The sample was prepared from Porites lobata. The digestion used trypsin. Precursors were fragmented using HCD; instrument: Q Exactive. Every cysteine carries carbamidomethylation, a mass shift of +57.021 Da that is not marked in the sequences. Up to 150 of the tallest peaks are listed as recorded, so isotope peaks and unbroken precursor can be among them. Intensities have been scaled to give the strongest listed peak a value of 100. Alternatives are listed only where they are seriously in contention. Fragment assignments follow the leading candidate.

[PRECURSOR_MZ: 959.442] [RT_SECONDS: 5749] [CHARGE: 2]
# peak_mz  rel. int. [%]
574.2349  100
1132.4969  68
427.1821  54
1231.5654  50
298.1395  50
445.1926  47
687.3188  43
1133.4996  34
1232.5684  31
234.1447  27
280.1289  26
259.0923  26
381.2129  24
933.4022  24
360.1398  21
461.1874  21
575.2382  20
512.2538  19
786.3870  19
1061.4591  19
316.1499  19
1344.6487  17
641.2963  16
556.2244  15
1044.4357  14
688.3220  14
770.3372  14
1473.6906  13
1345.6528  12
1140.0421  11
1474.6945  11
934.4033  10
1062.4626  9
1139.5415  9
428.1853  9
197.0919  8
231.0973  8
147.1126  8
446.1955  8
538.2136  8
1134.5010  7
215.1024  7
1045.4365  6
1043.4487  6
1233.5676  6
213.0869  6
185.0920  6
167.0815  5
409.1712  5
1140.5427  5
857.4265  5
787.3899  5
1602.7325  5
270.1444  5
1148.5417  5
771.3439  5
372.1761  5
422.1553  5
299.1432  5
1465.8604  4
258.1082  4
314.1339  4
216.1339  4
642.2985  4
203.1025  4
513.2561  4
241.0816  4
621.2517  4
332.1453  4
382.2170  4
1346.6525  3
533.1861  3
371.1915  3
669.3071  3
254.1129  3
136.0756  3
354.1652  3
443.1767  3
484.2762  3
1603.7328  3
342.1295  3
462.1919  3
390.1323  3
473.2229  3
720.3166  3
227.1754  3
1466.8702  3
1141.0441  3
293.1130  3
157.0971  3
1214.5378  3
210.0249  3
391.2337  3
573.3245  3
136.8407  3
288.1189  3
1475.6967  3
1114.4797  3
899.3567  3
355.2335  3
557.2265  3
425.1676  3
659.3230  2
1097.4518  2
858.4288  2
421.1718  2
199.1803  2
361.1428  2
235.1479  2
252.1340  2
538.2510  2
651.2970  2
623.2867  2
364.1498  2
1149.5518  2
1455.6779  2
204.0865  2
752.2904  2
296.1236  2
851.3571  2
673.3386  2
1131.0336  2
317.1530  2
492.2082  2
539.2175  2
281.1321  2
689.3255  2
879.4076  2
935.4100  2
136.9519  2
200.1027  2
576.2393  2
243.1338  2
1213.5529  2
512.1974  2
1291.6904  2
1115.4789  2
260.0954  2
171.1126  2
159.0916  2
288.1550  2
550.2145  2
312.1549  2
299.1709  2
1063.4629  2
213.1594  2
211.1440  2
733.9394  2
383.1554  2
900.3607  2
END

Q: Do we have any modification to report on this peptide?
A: Yes: acetylation on the N-terminus.

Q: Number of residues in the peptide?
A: 16 residues.

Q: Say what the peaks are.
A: 147.1126 [y1+ +K]; 234.1447 [y2+ +S]; 381.2129 [y3+ +F]; 512.2538 [y4+ +M]; 641.2963 [y5+ +E]; 770.3372 [y6+ +E]; 933.4022 [y7+ +Y]; 1061.4591 [y8+ +Q]; 1132.4969 [y9+ +A]; 1231.5654 [y10+ +V]; 1344.6487 [y11+ +I]; 1473.6906 [y12+ +E]; 1602.7325 [y13+ +E]; 215.1024 [b2+ +[+42.0106]-AT]; 316.1499 [b3+ +T]; 445.1926 [b4+ +E]; 574.2349 [b5+ +E]; 687.3188 [b6+ +I]; 786.3870 [b7+ +V]; 857.4265 [b8+ +A]; 1148.5417 [b10+ +QY]; 216.1339 [y2-H2O+]; 623.2867 [y5-H2O+]; 1043.4487 [y8-H2O+]; 1044.4357 [y8-NH3+]; 1114.4797 [y9-H2O+]; 1213.5529 [y10-H2O+]; 1214.5378 [y10-NH3+]; 1455.6779 [y12-H2O+]; 197.0919 [b2-H2O+]; 298.1395 [b3-H2O+]; 427.1821 [b4-H2O+]; 556.2244 [b5-H2O+]; 669.3071 [b6-H2O+]; 288.1550 [a3+]; 659.3230 [a6+]; 171.1126 [int(VA)]; 185.0920 [int(TT-H2O)]; 200.1027 [int(AQ)]; 203.1025 [int(TT)]; 213.0869 [int(TE-H2O)]; 213.1594 [int(IV)]; 231.0973 [int(TE)]; 241.0816 [int(EE-H2O)]; 243.1338 [int(EI)]; 259.0923 [int(EE)]; 293.1130 [int(YE)]; 299.1709 [int(VAQ)]; 314.1339 [int(TTE-H2O)]; 332.1453 [int(TTE)]; 342.1295 [int(TEE-H2O)]; 354.1652 [int(EEI-H2O)]; 360.1398 [int(TEE)]; 372.1761 [int(EEI)]; 390.1323 [int(EEM)]; 421.1718 [int(QYE)]; 422.1553 [int(YEE)]; 461.1874 [int(TTEE)]; 473.2229 [int(TEEI)]; 492.2082 [int(AQYE)]; 550.2145 [int(QYEE)]; 136.0756 [imm. Y]; 235.1479 [y2+ iso1]; 260.0954 [int(EE) iso1]; 299.1432 [b3-H2O+ iso1]; 317.1530 [b3+ iso1]; 361.1428 [int(TEE) iso1]; 382.2170 [y3+ iso1]; 428.1853 [b4-H2O+ iso1]; 446.1955 [b4+ iso1]; 462.1919 [int(TTEE) iso1]; 513.2561 [y4+ iso1]; 557.2265 [b5-H2O+ iso1]; 575.2382 [b5+ iso1]; 576.2393 [b5+ iso2]; 642.2985 [y5+ iso1]; 688.3220 [b6+ iso1]; 689.3255 [b6+ iso2]; 771.3439 [y6+ iso1]; 787.3899 [b7+ iso1]; 858.4288 [b8+ iso1]; 934.4033 [y7+ iso1]; 935.4100 [y7+ iso2]; 1045.4365 [y8-NH3+ iso1]; 1062.4626 [y8+ iso1]; 1063.4629 [y8+ iso2]; 1115.4789 [y9-H2O+ iso1]; 1133.4996 [y9+ iso1]; 1134.5010 [y9+ iso2]; 1149.5518 [b10+ iso1]; 1232.5684 [y10+ iso1]; 1233.5676 [y10+ iso2]; 1345.6528 [y11+ iso1]; 1346.6525 [y11+ iso2]; 1474.6945 [y12+ iso1]; 1475.6967 [y12+ iso2]; 1603.7328 [y13+ iso1]

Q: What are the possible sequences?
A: [+42.0106]-ATTEEIVAQYEEMFSK
Match probability: 99%

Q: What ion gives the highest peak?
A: At m/z 574.2349: b5+, corresponding to the first 5 residues (ATTEE), charge 1+.

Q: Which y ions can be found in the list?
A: y1, y2, y3, y4, y5, y6, y7, y8, y9, y10, y11, y12 and y13.